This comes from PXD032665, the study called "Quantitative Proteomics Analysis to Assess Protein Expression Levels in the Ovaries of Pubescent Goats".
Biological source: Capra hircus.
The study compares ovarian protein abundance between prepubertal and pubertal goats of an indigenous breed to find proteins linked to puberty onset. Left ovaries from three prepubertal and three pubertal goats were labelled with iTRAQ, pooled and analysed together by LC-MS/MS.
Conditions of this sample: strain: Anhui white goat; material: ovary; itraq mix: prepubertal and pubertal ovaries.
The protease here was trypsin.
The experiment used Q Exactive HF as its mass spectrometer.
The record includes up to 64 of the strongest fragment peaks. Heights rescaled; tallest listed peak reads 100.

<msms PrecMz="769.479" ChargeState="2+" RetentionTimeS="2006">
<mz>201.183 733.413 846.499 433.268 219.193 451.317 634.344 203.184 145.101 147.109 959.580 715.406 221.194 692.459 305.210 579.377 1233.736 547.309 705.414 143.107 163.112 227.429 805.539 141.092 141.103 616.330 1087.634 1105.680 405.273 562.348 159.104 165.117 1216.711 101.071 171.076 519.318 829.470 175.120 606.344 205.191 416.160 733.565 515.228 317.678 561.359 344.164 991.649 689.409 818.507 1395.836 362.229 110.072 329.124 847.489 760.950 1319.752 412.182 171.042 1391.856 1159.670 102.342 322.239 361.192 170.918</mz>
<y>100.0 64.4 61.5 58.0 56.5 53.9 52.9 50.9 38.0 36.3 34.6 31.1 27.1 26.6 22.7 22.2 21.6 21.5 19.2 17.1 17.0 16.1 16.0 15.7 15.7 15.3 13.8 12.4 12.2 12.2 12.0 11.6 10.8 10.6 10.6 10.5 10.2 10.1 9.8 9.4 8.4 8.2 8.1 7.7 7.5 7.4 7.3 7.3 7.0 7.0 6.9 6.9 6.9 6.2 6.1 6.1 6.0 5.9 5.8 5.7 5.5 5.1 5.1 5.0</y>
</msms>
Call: [iTRAQ8plex]-QNSVLLQK[iTRAQ8plex] (prob. 0.99)
PTMs: an iTRAQ 8-plex tag on the N-terminus and an iTRAQ 8-plex tag on K8 | Calculated mass: 1536.9449 Da | Intensity explained: 49% | Bonds covered: 7 of 7 | Precursor neutral mass: 1536.943 Da
Fragment assignments:
Imm-Q 101.071
cleaved tag 305.210
a1 405.273
b1 433.268
y1 451.317
a2 519.318
b2 547.309
y2-NH3 562.348
y2 579.377
a3 606.344
b3-H2O 616.330
b3 634.344
y3 692.459
a4 705.414
b4-H2O 715.406
b4 733.413
y4 805.539
b5-NH3 829.470
b5 846.499
b6 959.580
y6 991.649
b7 1087.634
y7 1105.680